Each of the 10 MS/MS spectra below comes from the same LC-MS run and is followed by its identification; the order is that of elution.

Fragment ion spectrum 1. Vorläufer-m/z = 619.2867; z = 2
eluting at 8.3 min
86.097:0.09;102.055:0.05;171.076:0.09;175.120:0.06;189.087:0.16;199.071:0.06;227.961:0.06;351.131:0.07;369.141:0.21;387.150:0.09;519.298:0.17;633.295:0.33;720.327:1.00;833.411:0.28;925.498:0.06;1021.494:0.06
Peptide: ESSTLSGGESQR (good)
Chemical formula: C47H80N16O23
Backbone bonds with an ion: 5 of 11
Fragment ions:
mz,ion
86.10,immonium L/I
102.06,a1
175.12,y1
189.09,a2
199.07,b2-H2O
387.15,b4-H2O
633.30,y6
720.33,y7
833.41,y8
1021.49,y10

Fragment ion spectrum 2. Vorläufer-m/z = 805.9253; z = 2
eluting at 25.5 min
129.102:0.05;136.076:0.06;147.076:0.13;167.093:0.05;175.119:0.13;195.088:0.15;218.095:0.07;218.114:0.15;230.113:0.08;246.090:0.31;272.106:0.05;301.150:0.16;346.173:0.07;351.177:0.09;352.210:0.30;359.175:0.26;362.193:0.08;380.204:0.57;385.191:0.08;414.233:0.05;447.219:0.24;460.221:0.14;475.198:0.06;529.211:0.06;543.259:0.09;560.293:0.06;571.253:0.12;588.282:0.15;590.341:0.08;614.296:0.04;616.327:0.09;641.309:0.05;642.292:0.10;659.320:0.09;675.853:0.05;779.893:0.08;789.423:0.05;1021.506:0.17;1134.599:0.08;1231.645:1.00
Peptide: GKGHPIGSLTQMGTAR (good)
Chemical formula: C67H115N23O21S
Backbone bonds with an ion: 4 of 15
Fragment ions:
mz,ion
167.09,internal GH-CO
175.12,y1
195.09,internal GH
230.11,internal TQ
352.21,a4
362.19,b4-H2O
380.20,b4
590.34,b6
616.33,y12^2+
675.85,y13-H2O^2+
1021.51,y10
1134.60,y11
1231.65,y12

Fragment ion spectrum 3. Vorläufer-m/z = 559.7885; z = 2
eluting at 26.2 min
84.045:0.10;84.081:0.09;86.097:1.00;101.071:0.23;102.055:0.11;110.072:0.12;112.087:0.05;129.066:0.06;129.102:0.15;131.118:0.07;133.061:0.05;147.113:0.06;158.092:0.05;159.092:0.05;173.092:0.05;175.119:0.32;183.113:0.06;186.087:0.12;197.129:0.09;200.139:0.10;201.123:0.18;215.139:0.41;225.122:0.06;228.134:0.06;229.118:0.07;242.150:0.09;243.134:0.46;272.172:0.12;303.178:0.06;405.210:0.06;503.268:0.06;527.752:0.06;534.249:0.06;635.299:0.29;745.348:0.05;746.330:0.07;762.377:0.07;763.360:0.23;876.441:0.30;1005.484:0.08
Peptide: LELQTETER (firm)
Chemical formula: C46H79N13O19
Backbone bonds with an ion: 7 of 8
Fragment ions:
mz,ion
84.05,immonium E-H2O
86.10,immonium L/I
101.07,immonium Q
102.06,immonium E
112.09,immonium R-NH3
158.09,y1-NH3
175.12,y1
215.14,a2
225.12,b2-H2O
242.15,internal LQ
243.13,b2
405.21,y3
534.25,y4
635.30,y5
745.35,y6-H2O
746.33,y6-NH3
763.36,y6
876.44,y7
1005.48,y8

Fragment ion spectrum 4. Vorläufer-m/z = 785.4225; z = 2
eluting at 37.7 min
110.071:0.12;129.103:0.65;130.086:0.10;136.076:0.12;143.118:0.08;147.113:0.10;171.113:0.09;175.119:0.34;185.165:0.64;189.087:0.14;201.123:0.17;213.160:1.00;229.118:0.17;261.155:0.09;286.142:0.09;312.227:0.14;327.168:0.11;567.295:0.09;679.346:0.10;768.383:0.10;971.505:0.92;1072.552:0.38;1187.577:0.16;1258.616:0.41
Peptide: VIVADTPGHIQYTR (firm)
Chemical formula: C70H112N20O21
Backbone bonds with an ion: 6 of 13
Fragment ions:
mz,ion
110.07,immonium H
136.08,immonium Y
143.12,internal VA-CO
171.11,internal VA
175.12,y1
185.17,a2
213.16,b2
312.23,b3
679.35,y12^2+
971.51,y8
1072.55,y9
1187.58,y10
1258.62,y11

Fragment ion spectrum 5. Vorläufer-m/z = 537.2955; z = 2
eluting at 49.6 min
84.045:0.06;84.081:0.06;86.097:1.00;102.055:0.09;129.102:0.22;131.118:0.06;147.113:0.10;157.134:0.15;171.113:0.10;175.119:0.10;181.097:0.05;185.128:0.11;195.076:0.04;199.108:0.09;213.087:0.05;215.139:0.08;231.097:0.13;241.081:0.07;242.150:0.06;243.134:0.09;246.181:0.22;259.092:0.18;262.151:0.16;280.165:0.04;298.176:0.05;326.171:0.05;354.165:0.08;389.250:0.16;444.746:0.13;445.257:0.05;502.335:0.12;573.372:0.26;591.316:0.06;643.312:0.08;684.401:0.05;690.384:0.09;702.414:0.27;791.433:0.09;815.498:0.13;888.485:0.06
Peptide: EEIEAITLR (firm)
Chemical formula: C46H80N12O17
Backbone bonds with an ion: 6 of 8
Fragment ions:
mz,ion
84.05,immonium E-H2O
86.10,immonium L/I
102.06,a1
157.13,internal AI-CO
175.12,y1
185.13,internal AI
215.14,internal IT
231.10,a2
241.08,b2-H2O
243.13,internal EI
259.09,b2
354.17,b3-H2O
389.25,y3
502.34,y4
573.37,y5
684.40,y6-H2O
702.41,y6
815.50,y7

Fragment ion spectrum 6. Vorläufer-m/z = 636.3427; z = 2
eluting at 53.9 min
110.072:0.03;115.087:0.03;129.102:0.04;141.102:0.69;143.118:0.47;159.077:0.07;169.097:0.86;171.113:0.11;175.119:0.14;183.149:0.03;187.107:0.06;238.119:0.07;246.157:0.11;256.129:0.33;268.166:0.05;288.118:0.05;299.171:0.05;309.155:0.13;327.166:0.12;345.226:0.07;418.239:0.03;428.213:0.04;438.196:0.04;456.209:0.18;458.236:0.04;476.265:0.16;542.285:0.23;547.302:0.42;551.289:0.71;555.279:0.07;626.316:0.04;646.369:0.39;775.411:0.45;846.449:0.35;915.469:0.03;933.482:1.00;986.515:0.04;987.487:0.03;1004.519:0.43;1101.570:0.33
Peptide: GIPASAEVAMVAR (firm)
Chemical formula: C54H94N16O17S
Backbone bonds with an ion: 11 of 12
Fragment ions:
mz,ion
141.10,internal PA-CO
143.12,a2
159.08,internal AS
169.10,internal PA
171.11,b2
175.12,y1
238.12,internal PAS-H2O
246.16,y2
256.13,internal PAS
268.17,b3
288.12,internal SAE
327.17,internal PASA
345.23,y3
456.21,internal PASAE
458.24,y9-H2O^2+
476.27,y4
542.29,y11-H2O^2+
547.30,y5
551.29,y11^2+
555.28,internal PASAEV
626.32,b7
646.37,y6
775.41,y7
846.45,y8
915.47,y9-H2O
933.48,y9
986.52,y10-H2O
987.49,y10-NH3
1004.52,y10
1101.57,y11

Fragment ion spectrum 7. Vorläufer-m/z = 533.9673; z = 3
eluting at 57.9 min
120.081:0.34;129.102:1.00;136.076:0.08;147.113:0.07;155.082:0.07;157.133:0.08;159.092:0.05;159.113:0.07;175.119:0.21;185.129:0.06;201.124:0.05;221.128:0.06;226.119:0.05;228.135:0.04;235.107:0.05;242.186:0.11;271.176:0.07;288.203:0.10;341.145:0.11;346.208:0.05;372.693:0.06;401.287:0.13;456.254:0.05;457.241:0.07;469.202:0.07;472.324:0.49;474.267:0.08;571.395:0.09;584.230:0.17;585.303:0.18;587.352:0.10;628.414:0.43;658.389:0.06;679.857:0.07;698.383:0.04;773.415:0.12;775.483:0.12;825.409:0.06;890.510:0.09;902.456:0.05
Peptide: LKPGGEQDFGVAIIR (firm)
Chemical formula: C72H118N20O21
Backbone bonds with an ion: 9 of 14
Fragment ions:
mz,ion
120.08,immonium F
155.08,internal PG
157.13,internal AI-CO
175.12,y1
185.13,internal AI
228.14,internal GVA
242.19,b2
271.18,y2-NH3
288.20,y2
341.15,internal PGGE
401.29,y3
469.20,internal PGGEQ
472.32,y4
571.40,y5
584.23,internal PGGEQD
628.41,y6
679.86,y13^2+
775.48,y7
825.41,b8
890.51,y8
Looks chimeric with: NKLNDLEDALQQAK, charge 3, m/z 533.95; its peaks: y1 147.11, y3 346.21, y4 474.27, b5 585.30, y5 587.35, y6 658.39, b6 698.38, y7 773.42, y8 902.46

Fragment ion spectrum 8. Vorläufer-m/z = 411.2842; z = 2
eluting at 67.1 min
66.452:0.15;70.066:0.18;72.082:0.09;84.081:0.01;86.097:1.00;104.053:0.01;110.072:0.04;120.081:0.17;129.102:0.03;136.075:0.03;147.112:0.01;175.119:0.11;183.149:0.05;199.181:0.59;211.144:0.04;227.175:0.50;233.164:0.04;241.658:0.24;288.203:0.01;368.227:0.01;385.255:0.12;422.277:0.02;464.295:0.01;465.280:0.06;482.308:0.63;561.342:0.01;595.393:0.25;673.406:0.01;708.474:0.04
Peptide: LLLPPLR (good); else ILLPPLR (speculative)
The sequence fits with Ile and with Leu.
Chemical formula: C40H72N10O8
Backbone bonds with an ion: 6 of 6
Fragment ions for the leading candidate:
mz,ion
70.07,immonium P
86.10,immonium L/I
175.12,y1
183.15,internal LP-CO
199.18,a2
211.14,internal LP
227.18,b2
241.66,y4^2+
288.20,y2
368.23,y3-NH3
385.26,y3
464.30,y4-H2O
465.28,y4-NH3
482.31,y4
595.39,y5
708.47,y6

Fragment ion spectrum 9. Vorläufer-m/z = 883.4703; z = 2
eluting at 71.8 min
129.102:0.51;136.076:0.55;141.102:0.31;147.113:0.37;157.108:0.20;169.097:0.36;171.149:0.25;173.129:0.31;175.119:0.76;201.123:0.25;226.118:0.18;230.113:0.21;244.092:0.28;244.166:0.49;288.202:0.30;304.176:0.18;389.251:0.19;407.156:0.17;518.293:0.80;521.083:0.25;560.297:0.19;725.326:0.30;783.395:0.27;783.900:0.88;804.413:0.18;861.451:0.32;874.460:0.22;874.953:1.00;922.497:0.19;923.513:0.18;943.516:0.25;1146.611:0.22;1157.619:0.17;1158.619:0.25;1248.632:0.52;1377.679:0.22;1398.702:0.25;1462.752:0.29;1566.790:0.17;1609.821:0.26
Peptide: RFPLTVNTFGDELTR (good)
Chemical formula: C79H124N22O24
Backbone bonds with an ion: 5 of 14
Fragment ions:
mz,ion
157.11,y1-H2O
175.12,y1
304.18,b2
389.25,y3
518.29,y4
874.46,prec-H2O^2+
874.95,prec-NH3^2+
1248.63,b11
1377.68,b12
1462.75,y13
1609.82,y14

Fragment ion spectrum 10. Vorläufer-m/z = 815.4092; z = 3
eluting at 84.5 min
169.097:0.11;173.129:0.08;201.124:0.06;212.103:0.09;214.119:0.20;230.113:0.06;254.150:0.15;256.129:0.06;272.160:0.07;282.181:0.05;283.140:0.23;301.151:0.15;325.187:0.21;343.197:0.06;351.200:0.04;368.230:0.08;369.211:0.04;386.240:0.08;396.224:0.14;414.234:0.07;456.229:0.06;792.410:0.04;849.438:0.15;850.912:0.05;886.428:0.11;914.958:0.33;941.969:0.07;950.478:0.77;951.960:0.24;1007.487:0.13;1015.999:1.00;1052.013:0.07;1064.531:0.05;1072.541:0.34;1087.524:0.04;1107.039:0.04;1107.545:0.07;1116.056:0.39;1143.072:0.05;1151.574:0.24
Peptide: AAASLMAMNNVYYRFRHMIGK (good)
Chemical formula: C108H170N32O27S3
Backbone bonds with an ion: 8 of 20
Fragment ions:
mz,ion
173.13,internal SL-CO
201.12,internal SL
212.10,internal AAS-H2O
214.12,b3
230.11,internal AAS
254.15,internal ASL-H2O
272.16,internal ASL
283.14,b4-H2O
301.15,b4
343.20,internal AASL
386.24,a5
396.22,b5-H2O
414.23,b5
792.41,y12^2+
849.44,y13^2+
914.96,y14^2+
941.97,y15-NH3^2+
950.48,y15^2+
1007.49,y16-NH3^2+
1016.00,y16^2+
1072.54,y17^2+
1107.55,y18-NH3^2+
1116.06,y18^2+
1151.57,y19^2+

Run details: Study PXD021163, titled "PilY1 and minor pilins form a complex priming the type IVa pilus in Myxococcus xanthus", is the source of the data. Sample organism: Myxococcus xanthus DK 1622. Conditions of this sample: strain: DK1622 derivative. The protease used was trypsin. These spectra were measured on Q Exactive.